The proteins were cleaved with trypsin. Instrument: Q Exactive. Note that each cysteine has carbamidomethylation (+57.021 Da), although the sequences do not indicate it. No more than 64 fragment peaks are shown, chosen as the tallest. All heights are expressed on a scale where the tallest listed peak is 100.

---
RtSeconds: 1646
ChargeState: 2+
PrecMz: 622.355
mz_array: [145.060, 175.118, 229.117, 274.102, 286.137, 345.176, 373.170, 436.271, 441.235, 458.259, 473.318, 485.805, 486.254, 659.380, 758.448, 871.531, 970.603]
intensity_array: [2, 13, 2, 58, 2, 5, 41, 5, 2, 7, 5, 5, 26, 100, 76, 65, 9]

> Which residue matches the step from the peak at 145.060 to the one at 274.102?
Delta = 129.042; match: glutamate (E) (residue mass 129.043).

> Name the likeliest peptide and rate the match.
SGEVLVGEVAKR (secure)

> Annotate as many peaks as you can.
y1 175.118
y4 473.318
y6 659.380
y7 758.448
y8 871.531
y8(2+) 436.271
y9 970.603
y9(2+) 485.805
b2 145.060
b3 274.102
b4 373.170
b5 486.254
a4 345.176
a5 458.259
int EV 229.117
int GEV 286.137

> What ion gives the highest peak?
m/z 659.380 is y6: the last 6 residues (GEVAKR), charge 1+.

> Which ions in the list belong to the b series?
b2, b3, b4 and b5.

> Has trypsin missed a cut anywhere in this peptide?
Missed cleavages: 1; C-terminal to K11.

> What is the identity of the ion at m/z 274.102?
The identity of the m/z 274.102 peak is b3: the first 3 residues (SGE), charge 1+.